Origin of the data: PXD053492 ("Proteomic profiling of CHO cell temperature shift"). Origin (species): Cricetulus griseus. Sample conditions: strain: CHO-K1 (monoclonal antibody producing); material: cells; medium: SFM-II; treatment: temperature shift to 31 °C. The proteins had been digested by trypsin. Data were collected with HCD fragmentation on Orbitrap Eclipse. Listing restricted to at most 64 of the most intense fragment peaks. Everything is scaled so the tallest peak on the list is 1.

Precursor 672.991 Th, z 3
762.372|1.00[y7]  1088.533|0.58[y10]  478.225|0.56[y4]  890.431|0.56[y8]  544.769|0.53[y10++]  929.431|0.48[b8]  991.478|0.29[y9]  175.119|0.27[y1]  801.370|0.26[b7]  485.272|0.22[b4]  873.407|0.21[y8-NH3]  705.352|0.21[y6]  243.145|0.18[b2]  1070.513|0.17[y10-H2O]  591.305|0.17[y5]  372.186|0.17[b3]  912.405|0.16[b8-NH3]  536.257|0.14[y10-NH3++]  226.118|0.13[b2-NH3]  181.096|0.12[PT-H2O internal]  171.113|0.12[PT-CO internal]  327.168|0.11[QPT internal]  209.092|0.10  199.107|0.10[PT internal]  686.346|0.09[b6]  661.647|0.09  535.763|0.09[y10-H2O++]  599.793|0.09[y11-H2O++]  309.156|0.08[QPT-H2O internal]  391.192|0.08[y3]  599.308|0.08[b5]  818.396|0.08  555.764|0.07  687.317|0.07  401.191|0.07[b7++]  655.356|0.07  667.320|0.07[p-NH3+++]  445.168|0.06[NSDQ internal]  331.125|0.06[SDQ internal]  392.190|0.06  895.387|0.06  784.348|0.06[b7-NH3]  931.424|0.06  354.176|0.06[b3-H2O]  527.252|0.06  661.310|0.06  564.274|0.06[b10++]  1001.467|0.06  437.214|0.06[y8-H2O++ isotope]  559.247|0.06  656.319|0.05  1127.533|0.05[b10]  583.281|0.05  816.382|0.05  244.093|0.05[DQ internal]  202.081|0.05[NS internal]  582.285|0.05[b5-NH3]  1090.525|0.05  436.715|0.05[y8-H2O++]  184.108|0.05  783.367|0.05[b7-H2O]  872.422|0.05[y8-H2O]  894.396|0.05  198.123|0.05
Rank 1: NKEINSDQPTQGNISTDR 99%
Modifications: none
Chemical formula: C80H133N27O34
Intensity explained: 87%
Cleavages seen: 15 of 17
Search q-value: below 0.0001
Measured neutral mass: 2015.951 Da